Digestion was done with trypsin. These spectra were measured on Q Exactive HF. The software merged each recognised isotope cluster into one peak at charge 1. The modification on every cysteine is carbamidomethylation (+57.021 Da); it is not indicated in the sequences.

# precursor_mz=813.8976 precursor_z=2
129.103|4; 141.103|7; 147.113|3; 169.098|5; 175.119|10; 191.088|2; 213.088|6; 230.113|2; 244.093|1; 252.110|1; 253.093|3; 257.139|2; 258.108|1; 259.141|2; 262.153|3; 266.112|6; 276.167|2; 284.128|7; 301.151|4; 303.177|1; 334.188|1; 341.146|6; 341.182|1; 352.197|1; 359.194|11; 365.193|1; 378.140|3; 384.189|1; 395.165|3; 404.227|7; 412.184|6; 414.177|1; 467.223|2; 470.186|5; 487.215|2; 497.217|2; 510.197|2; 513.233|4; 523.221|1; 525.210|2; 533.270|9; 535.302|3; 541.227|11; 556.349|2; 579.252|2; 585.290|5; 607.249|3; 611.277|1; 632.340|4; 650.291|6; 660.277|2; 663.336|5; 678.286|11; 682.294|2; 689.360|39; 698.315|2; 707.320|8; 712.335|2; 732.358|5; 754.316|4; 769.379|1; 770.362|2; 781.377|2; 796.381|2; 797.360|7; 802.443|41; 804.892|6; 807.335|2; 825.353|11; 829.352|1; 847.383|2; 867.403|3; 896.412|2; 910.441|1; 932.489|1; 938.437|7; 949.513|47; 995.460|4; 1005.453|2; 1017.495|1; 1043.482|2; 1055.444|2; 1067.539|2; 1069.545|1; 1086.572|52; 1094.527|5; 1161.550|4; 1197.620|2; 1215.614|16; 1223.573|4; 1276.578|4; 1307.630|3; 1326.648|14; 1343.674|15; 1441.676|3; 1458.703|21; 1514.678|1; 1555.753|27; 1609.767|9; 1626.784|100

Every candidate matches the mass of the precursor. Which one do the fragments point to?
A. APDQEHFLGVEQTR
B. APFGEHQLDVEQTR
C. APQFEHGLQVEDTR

The answer is A, APDQEHFLGVEQTR. Matched b and y ions stand at 23 for A, 11 for B and 5 for C.

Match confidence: 99%
Fragment ions:
p: 1626.784
y9: 1086.572
y8: 949.513
y7: 802.443
y6: 689.360
y13: 1555.753
y12: 1458.703
y10: 1215.614
y11: 1343.674
y11-NH3: 1326.648
b6: 678.286
b5: 541.227
b7: 825.353
y1: 175.119
y4: 533.270
y3: 404.227
b3: 284.128
a2: 141.103
b8: 938.437
a7: 797.360
p-H2O(2+): 804.892
internal-PDQ: 341.146
a6: 650.291
b4: 412.184
b3-H2O: 266.112
internal-PD: 213.088
internal-PDQE: 470.186
b10: 1094.527
b2: 169.098
y11-H2O(2+): 663.336
b11: 1223.573
y5: 632.340
internal-PDQEHF: 754.316
a5: 513.233
b9: 995.460
y12-NH3: 1441.676
internal-QEH: 395.165
internal-PDQEH: 607.249
y2: 276.167
y2-NH3: 259.141
internal-QT: 230.113
b6-H2O: 660.277
internal-DQEH: 510.197
b5-H2O: 523.221
y13-H2O(2+): 769.379
internal-QE: 258.108
y9-NH3: 1069.545
internal-EHF: 414.177
a4: 384.189
a8: 910.441
internal-DQ: 244.093
y8-NH3: 932.489